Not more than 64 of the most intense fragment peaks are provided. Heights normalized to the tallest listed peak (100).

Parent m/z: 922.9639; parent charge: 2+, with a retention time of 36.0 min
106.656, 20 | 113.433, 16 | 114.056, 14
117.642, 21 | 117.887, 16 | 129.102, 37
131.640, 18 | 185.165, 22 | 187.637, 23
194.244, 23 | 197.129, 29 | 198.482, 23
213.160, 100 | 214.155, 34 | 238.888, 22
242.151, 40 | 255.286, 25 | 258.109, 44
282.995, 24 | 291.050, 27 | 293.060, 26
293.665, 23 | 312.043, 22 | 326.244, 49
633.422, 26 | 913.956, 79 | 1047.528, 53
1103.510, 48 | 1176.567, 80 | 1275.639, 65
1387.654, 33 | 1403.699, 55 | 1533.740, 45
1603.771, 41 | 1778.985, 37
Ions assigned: 1176.567 = y9; 913.956 = precursor-H2O^2; 1275.639 = y10; 1403.699 = y12; 1047.528 = y8; 258.109 = int. AEG; 1603.771 = y14; 242.151 = b2; 129.102 = y1-H2O; 214.155 = a2
Suggested sequence: QLAEGAVENLQEEMRK
Match confidence: fairly high, 90%
Modifications: none | Chemical formula: C76H129N23O28S | Cleavages seen: 5 of 15 | Precursor neutral mass: 1843.913 Da | Residues the ladder does not order: Q1-L2, A3-E4, G5-A6, N9-K16

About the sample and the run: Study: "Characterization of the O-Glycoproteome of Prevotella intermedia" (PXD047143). The origin of the sample is Prevotella intermedia ATCC 25611 = DSM 20706. Sample details: strain: ATCC 25611. The proteins underwent trypsin digestion. Measured on Orbitrap Fusion Lumos.